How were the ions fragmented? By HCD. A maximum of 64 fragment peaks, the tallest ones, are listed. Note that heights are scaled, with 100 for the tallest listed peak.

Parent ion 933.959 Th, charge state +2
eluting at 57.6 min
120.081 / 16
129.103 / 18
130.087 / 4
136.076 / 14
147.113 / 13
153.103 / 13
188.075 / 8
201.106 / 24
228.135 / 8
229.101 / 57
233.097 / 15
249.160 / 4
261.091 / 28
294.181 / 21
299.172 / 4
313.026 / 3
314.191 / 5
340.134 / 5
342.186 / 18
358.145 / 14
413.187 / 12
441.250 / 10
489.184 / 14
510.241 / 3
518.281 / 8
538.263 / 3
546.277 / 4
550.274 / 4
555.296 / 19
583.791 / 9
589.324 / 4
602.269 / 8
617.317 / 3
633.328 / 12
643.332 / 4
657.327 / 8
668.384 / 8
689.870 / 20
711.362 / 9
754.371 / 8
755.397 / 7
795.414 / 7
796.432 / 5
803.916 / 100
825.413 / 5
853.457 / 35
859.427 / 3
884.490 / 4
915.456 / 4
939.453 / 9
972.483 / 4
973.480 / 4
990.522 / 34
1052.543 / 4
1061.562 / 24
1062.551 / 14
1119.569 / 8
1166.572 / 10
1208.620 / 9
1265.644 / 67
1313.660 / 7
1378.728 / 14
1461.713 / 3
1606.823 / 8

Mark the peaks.
147.113 = y1; 294.181 = y2; 441.250 = y3; 555.296 = y4; 668.384 = y5; 796.432 = y6; 853.457 = y7; 990.522 = y8; 1061.562 = y9; 1208.620 = y10; 1265.644 = y11; 633.328 = y11(2+); 1378.728 = y12; 689.870 = y12(2+); 755.397 = y13(2+); 1606.823 = y14; 803.916 = y14(2+); 261.091 = b2; 358.145 = b3; 489.184 = b4; 602.269 = b5; 129.103 = y1-H2O; 130.087 = y1-NH3; 538.263 = y4-NH3; 973.480 = y8-NH3; 859.427 = y15-H2O(2+); 340.134 = b3-H2O; 233.097 = a2; 201.106 = int PM-CO; 228.135 = int IN; 229.101 = int PM; 299.172 = int GQI; 342.186 = int PMI; 546.277 = int PMIGF; 617.317 = int PMIGFA; 120.081 = imm F

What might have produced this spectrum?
{"MEPMIGFAHGQINFFK": "99%"}

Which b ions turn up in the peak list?
b2, b3, b4 and b5.

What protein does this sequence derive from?
DCC-interacting protein 13-beta (APPL2, Q8NEU8), residues 197 to 212.